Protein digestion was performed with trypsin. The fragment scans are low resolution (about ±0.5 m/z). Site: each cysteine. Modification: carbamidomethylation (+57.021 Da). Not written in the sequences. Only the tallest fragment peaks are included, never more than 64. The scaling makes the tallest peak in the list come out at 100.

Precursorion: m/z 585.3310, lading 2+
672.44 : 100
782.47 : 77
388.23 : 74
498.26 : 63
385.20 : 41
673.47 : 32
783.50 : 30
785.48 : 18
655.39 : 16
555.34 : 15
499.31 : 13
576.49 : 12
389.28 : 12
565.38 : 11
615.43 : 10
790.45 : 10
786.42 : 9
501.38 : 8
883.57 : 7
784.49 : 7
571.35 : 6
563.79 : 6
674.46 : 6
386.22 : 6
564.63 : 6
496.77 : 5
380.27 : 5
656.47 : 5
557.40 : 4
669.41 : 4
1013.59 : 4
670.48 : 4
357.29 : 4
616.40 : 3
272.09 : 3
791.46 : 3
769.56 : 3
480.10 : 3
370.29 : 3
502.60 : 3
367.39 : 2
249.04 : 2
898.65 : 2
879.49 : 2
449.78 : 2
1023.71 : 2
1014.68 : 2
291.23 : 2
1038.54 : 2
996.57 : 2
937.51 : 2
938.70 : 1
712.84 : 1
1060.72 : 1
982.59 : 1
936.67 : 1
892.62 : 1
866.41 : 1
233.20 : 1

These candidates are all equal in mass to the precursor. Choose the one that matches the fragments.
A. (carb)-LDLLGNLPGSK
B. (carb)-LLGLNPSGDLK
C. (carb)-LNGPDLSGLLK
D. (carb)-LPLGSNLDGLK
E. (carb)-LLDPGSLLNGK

Candidate A. In terms of matched b and y ions, the counts are 18 for A, 3 for B, 3 for C, 3 for D and 4 for E.

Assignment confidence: high, 90%
What each peak is: y7 (672.44), b7 (782.47), y4 (388.23), b4 (498.26), b3 (385.20), y7 13C (673.47), b7 13C (783.50), y8 (785.48), y7-NH3 (655.39), b5 (555.34), b4 13C (499.31), p-H2O(2+) (576.49), y4 13C (389.28), y6 (615.43), y8 13C (786.42), y5 (501.38), b3 13C (386.22), y7-NH3 13C (656.47), b6 (669.41), y10 (1013.59), a3 (357.29), y6 13C (616.40), b2 (272.09), y4-H2O (370.29), y9 (898.65), b8 (879.49), y9(2+) (449.78), y10 13C (1014.68), y3 (291.23)